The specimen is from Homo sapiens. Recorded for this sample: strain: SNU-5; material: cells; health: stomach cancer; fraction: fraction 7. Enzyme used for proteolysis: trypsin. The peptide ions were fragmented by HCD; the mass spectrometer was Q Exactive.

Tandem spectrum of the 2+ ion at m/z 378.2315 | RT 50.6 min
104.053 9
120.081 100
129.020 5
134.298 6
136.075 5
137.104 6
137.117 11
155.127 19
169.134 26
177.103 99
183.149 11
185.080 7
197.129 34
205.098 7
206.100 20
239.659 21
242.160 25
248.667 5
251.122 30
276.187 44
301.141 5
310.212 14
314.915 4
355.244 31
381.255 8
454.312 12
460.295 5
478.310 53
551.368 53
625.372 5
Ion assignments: {"120.081": "F immonium", "137.117": "y1-H2O", "155.127": "y1", "169.134": "internal PV-CO", "177.103": "a2", "197.129": "internal PV", "205.098": "b2", "242.160": "y2", "276.187": "y5++", "310.212": "internal PVL", "355.244": "y3", "454.312": "y4", "551.368": "y5"}
Best hit: GFPVLSK(+8)
Reliability: very strong
Close rivals: none close
Mods: a heavy SILAC label on K7 | Chemical formula: C30[13C]6H58N6[15N]2O9 | Calculated monoisotopic mass: 754.4469 Da | Mass error: +2.1 ppm | Share of listed intensity explained: 70% | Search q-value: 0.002 | Source protein: Protein arginine N-methyltransferase 5 (PRMT5, O14744) | Protein's organism: Homo sapiens | Precursor neutral mass: 754.448 Da